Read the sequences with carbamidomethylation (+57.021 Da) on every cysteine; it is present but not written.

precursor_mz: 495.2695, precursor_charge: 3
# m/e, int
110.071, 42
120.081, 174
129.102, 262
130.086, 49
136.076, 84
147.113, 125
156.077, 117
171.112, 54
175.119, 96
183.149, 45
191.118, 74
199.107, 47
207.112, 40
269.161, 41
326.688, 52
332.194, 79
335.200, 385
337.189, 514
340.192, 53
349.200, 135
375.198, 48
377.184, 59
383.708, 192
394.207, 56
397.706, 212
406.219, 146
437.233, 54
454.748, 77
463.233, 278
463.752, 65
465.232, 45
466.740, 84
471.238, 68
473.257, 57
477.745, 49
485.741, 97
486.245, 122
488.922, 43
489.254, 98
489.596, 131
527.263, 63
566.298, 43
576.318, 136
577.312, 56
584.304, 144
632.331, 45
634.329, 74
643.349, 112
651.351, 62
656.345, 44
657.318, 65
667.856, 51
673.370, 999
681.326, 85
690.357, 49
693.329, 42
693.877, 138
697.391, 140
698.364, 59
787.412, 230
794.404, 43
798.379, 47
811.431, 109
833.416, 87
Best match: PTKQEINPLMNAK
Confidence: near certain, 99%
Could also be: none close
Elemental formula: C64H110N18O20S
Intensity explained: 60%
Labelled peaks:
mz,ion
147.11,y1
332.19,y3
463.23,y4
576.32,y5
673.37,y6
337.19,y6^2+
787.41,y7
394.21,y7^2+
643.35,y11^2+
693.88,y12^2+
199.11,b2
584.30,b5
697.39,b6
349.20,b6^2+
811.43,b7
406.22,b7^2+
454.75,b8^2+
129.10,y1-18
130.09,y1-17
656.35,y6-17
566.30,b5-18
340.19,b6-18^2+
794.40,b7-17
397.71,b7-17^2+
171.11,a2
489.60,precursor-17^3+
527.26,int PLMNA

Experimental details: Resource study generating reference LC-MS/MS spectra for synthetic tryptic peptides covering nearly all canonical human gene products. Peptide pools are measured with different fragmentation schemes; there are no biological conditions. Fragmentation by HCD. The sample consists of synthetic peptides.